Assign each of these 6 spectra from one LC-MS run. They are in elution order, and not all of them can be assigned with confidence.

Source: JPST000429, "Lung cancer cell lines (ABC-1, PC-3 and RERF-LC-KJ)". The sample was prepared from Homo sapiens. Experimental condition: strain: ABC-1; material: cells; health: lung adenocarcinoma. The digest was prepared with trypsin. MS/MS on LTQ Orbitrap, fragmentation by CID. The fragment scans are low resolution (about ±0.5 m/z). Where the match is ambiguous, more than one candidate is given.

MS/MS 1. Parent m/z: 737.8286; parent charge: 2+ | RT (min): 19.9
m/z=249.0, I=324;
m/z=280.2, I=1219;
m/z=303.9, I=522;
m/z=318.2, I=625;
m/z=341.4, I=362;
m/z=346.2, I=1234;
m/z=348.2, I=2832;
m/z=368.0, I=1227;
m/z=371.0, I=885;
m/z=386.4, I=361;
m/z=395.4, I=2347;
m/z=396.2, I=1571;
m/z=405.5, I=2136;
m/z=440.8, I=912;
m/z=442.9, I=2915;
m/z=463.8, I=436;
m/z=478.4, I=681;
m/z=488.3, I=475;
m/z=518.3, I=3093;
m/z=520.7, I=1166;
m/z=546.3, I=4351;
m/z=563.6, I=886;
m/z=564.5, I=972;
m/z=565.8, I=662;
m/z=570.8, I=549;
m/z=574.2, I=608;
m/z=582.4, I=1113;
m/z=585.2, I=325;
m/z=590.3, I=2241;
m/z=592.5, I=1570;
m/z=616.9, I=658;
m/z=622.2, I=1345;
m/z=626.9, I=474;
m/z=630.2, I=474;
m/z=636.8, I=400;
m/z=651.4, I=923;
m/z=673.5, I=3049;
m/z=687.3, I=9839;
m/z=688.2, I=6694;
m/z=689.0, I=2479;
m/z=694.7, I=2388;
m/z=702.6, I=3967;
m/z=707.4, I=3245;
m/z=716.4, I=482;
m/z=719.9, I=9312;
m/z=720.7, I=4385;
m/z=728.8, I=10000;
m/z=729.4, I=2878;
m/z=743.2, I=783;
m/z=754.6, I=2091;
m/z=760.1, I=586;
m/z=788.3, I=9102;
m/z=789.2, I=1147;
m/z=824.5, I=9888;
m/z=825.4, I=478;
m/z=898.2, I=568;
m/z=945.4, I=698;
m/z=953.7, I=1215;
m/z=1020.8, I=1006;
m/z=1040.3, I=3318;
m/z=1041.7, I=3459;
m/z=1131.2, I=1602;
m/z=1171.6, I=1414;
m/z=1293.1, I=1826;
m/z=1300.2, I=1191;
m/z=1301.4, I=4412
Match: C[+71.0371]EMSEHPSQTVR
Assignment confidence: good
Close rivals: nothing close
Interpreted peaks:
b2	303.9
y9++	520.7
y5	590.3
y6	687.3
parent-H2O++	728.8
b6	788.3
b6 isotope	789.2
y7	824.5
y7 isotope	825.4
y9	1040.3
y10	1171.6

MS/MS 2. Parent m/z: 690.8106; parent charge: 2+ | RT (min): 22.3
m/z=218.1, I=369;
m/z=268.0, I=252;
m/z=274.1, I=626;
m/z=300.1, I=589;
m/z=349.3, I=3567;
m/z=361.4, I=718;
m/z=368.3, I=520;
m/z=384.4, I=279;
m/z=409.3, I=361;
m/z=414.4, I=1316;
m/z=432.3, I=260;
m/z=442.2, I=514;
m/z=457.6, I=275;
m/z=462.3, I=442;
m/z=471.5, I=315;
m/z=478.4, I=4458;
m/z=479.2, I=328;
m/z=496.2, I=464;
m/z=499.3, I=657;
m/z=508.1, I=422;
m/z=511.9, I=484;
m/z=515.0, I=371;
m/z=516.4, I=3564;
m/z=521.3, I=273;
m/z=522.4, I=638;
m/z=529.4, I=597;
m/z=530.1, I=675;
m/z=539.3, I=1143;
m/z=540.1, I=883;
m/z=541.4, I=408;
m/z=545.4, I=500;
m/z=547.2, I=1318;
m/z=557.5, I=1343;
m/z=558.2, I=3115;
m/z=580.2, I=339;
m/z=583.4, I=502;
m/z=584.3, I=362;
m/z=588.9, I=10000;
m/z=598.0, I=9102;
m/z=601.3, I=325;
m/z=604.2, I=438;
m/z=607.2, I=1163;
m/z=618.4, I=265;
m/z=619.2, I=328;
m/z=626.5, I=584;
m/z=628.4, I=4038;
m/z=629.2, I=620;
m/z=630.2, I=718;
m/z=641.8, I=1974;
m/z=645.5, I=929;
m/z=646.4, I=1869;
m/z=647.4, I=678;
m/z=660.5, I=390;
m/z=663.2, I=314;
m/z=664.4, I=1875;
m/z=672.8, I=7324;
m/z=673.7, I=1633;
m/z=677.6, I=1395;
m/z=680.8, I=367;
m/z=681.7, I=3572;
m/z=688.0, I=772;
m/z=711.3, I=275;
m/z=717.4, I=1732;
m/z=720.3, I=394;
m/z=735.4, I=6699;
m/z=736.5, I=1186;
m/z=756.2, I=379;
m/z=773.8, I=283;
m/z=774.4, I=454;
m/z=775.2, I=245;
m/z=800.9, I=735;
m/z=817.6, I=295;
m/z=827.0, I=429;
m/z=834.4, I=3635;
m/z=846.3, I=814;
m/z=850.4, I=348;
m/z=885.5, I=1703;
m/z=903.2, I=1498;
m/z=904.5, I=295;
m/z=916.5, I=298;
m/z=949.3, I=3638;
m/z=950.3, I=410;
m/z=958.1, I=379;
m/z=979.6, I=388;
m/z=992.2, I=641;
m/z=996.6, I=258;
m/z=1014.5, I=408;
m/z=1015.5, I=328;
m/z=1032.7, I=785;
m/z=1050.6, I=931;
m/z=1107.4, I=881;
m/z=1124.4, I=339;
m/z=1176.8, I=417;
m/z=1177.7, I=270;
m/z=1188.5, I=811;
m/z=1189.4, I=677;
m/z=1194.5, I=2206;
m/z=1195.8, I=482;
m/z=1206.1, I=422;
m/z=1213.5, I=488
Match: SVSGTDVQEEC[+71.0371]R
Assignment confidence: good
Close rivals: nothing close
Interpreted peaks:
b3	274.1
y2	349.3
b5-H2O	414.4
b5	432.3
y3	478.4
y3 isotope	479.2
b6	547.2
y10++	598.0
y4	607.2
b7-H2O	628.4
b7-H2O isotope	629.2
b7	646.4
parent-H2O++	681.7
y5-H2O	717.4
y5	735.4
y5 isotope	736.5
b8	774.4
y6	834.4
b9-H2O	885.5
b9	903.2
y7	949.3
y7 isotope	950.3
b10-H2O	1014.5
y8	1050.6
y9	1107.4
b11-H2O	1188.5
y10	1194.5

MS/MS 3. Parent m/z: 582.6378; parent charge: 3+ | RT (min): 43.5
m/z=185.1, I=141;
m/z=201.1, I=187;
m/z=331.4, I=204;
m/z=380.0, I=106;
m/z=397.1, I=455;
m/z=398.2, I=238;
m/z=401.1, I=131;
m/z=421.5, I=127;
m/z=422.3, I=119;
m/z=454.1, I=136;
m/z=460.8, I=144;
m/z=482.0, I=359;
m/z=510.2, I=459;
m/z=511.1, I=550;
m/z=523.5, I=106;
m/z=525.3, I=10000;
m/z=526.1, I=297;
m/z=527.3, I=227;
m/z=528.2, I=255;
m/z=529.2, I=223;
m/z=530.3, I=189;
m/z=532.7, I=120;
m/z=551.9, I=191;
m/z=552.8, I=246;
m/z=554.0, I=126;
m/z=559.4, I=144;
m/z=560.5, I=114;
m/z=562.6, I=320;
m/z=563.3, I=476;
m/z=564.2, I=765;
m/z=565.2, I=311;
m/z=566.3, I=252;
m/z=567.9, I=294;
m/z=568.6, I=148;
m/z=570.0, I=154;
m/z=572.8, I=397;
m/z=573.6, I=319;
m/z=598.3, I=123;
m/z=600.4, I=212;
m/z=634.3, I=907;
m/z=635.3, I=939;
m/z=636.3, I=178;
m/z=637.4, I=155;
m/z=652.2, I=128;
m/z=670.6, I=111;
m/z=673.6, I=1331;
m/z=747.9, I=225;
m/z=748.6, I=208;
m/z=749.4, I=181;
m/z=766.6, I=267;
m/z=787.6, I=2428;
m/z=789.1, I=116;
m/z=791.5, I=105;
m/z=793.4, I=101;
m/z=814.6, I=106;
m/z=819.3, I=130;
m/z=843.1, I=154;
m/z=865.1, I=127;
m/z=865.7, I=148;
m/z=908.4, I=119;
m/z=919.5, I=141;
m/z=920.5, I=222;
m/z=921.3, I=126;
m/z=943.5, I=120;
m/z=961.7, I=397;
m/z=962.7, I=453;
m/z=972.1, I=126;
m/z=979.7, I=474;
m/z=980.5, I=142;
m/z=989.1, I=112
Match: (ac)-MVQAGAEKDAQSISLR
Assignment confidence: tentative
Close rivals: nothing close
Interpreted peaks:
y15+++	525.3
y13++	673.6

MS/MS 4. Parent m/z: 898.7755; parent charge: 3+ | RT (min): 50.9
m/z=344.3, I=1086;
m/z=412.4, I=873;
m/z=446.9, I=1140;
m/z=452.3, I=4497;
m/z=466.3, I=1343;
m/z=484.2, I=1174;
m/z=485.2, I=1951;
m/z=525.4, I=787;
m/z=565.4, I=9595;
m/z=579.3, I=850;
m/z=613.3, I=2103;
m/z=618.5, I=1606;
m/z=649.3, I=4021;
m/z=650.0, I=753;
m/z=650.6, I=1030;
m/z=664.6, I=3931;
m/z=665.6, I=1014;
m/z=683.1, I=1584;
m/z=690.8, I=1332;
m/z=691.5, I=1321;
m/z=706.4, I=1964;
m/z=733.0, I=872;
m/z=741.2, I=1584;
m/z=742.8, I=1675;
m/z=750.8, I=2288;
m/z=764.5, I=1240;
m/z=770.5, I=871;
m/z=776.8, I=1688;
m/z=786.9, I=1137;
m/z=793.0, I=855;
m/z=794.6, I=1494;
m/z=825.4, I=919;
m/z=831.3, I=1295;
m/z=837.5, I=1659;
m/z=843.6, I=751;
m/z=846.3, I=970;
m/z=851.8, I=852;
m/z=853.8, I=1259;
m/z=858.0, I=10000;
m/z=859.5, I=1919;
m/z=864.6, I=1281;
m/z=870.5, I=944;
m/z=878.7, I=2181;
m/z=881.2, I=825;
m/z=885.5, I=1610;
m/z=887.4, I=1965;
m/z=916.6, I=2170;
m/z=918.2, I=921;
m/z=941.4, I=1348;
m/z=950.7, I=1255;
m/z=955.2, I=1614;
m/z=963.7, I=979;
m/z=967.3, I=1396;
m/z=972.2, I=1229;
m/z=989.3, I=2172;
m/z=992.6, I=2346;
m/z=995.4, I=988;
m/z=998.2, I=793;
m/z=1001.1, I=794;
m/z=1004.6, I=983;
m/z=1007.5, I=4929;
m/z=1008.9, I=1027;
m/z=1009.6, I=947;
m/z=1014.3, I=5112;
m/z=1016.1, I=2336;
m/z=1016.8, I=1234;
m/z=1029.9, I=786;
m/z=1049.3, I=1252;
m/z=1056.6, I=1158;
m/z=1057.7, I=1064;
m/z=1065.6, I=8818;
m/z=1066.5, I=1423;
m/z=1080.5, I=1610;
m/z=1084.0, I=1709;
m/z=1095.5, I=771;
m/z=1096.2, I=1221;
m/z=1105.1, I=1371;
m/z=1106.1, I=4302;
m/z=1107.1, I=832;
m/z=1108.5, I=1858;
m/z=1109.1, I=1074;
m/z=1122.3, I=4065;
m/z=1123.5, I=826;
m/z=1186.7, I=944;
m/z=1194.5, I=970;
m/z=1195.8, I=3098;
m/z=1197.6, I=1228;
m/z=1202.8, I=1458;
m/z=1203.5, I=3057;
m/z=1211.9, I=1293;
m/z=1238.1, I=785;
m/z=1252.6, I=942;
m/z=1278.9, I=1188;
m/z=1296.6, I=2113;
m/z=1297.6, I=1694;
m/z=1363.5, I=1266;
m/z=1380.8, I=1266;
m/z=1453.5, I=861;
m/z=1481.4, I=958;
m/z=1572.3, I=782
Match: ERPTPSLNNNC[+71.0371]TTSEDSLVLYNR
Assignment confidence: good
Close rivals: nothing close
Interpreted peaks:
y3	452.3
b4-H2O	466.3
b4	484.2
y4	565.4
y11++ or b11++	649.3
y5	664.6
y5 isotope	665.6
b13++	750.8
b7-NH3	764.5
y14++	843.6
y7	864.6
b9-NH3	992.6
b9	1009.6
y17++	1014.3
b18++	1016.1
b19++	1065.6
y19++	1106.1
y9	1108.5
b20++	1122.3
y10	1195.8
b21++	1203.5
y11	1296.6

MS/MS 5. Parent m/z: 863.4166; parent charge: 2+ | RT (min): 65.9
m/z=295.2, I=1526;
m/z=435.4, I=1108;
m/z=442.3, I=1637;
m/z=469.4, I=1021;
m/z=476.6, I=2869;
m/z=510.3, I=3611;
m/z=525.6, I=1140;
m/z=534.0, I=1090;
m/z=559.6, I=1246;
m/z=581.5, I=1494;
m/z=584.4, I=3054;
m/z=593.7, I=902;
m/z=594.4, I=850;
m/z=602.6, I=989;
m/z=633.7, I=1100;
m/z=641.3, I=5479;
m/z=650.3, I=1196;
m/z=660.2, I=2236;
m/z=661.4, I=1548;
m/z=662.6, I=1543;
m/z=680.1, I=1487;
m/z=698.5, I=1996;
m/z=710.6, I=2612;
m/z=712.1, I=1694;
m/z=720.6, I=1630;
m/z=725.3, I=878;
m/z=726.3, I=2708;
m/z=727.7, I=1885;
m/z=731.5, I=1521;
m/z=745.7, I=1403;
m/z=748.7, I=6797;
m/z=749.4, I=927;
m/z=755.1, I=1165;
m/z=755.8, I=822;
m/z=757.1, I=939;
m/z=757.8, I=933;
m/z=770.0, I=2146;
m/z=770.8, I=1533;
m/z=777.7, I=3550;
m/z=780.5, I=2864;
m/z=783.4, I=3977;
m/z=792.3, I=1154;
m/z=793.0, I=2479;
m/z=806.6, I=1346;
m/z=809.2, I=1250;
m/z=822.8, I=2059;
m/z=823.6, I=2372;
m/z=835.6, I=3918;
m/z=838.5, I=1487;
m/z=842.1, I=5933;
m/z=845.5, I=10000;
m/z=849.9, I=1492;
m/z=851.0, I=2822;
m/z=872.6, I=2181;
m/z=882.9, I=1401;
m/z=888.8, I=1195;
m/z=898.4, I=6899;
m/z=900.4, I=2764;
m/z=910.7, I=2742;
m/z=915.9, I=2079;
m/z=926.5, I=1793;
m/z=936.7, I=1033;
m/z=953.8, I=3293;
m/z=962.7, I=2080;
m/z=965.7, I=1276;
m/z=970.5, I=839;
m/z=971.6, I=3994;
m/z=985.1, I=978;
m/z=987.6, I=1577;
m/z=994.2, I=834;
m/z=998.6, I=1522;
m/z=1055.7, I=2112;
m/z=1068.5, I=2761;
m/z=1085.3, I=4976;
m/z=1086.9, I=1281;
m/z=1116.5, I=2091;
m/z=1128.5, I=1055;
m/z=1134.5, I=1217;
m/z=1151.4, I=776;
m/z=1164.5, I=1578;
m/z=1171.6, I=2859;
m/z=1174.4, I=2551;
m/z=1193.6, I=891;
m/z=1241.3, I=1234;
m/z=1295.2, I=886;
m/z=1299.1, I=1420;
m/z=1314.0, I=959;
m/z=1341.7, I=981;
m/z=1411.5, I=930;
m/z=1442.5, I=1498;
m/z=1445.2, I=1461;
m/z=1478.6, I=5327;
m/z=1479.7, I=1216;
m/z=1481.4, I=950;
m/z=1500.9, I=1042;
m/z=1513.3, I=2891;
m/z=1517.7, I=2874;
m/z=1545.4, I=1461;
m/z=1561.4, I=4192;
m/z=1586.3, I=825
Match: LVAEDLSQDC[+71.0371]FWTK
Assignment confidence: good
Close rivals: nothing close
Interpreted peaks:
b5-H2O	510.3
b6	641.3
y5	755.1
b9	971.6
y8	1085.3
y11	1442.5
b12	1478.6
b12 isotope	1479.7

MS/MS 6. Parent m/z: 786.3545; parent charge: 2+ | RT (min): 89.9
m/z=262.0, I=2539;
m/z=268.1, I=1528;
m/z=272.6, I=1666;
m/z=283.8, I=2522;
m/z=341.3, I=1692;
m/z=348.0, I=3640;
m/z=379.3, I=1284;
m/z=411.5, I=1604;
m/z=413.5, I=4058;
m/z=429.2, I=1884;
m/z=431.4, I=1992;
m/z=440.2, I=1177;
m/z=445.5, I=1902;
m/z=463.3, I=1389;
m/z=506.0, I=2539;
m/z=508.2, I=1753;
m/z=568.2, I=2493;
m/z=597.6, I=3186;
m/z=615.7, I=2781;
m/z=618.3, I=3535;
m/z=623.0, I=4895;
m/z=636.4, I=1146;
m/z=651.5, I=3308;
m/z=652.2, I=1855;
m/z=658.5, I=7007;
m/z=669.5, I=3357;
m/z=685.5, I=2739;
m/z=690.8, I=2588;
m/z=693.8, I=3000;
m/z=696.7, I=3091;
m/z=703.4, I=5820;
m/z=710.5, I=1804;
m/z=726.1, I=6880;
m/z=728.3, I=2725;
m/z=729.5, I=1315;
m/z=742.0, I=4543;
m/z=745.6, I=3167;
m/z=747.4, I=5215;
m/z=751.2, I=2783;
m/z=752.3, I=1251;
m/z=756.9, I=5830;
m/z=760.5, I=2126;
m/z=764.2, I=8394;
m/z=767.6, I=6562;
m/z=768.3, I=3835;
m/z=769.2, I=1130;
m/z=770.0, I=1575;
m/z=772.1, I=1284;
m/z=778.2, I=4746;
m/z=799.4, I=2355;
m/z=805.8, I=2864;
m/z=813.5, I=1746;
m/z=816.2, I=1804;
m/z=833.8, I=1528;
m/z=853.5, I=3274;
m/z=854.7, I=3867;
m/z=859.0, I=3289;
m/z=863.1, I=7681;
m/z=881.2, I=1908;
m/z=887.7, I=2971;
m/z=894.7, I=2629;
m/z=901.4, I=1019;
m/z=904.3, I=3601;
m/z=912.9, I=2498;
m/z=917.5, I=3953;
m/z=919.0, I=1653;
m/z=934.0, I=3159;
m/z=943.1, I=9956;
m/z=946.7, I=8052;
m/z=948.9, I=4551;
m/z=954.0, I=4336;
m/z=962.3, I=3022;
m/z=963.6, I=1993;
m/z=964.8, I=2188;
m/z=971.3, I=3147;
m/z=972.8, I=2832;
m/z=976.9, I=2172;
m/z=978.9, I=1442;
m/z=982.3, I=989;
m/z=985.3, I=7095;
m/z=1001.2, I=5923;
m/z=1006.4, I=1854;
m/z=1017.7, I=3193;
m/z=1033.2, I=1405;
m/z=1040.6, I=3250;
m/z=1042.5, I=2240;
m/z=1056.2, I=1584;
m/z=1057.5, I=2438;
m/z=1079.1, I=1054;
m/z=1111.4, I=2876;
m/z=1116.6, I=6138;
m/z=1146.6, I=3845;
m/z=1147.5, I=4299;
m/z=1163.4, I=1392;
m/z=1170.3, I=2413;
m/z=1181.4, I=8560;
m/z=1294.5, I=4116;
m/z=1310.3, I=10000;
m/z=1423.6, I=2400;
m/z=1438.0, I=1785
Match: NFEDFYSFMIMK
Assignment confidence: good
Close rivals: nothing close
Interpreted peaks:
b2	262.0
b4	506.0
y5-NH3	652.2
b6	816.2
y7-H2O	901.4
b9-H2O or y9-H2O	1163.4
y9	1181.4
b10	1294.5
y10	1310.3